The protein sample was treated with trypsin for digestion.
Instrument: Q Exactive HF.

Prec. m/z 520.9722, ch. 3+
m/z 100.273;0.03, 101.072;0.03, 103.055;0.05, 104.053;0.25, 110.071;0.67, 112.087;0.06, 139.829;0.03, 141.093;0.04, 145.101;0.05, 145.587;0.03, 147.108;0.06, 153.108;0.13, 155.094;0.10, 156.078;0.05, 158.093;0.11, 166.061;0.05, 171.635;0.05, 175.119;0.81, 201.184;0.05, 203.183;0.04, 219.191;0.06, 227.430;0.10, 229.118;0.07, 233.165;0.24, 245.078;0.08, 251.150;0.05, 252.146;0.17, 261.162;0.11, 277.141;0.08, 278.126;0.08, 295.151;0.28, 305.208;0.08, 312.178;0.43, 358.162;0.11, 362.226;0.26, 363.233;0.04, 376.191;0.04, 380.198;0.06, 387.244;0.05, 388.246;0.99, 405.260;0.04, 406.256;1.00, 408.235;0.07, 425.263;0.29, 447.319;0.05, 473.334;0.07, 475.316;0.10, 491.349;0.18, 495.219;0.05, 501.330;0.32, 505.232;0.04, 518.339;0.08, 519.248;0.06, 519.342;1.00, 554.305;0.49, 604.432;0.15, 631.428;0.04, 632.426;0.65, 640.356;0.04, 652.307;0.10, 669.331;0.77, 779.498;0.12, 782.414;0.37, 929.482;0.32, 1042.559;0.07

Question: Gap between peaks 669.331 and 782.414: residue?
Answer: Gap: 113.083 | Match: leucine or isoleucine (L/I) | Residue mass: 113.084

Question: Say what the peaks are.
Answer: 175.119 is y1 +R, 312.178 is y2 +H, 425.263 is y3 +I, 554.305 is y4 +E, 669.331 is y5 +D, 782.414 is y6 +I, 929.482 is y7 +F, 1042.559 is y8 +L, 406.256 is b1 +(itraq8)-T, 519.342 is b2 +I, 632.426 is b3 +L, 779.498 is b4 +F, 158.093 is y1-NH3, 295.151 is y2-NH3, 408.235 is y3-NH3, 652.307 is y5-NH3, 501.330 is b2-H2O, 491.349 is a2, 604.432 is a3, 229.118 is internal ID, 233.165 is internal LF-CO, 245.078 is internal DE, 251.150 is internal IH, 261.162 is internal LF, 358.162 is internal IDE, 495.219 is internal DEIH, 505.232 is internal FIDE, 110.071 is imm H, 112.087 is imm R-NH3

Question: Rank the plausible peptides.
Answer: (itraq8)-TILFIDEIHR, high

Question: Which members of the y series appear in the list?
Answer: y1, y2, y3, y4, y5, y6, y7 and y8.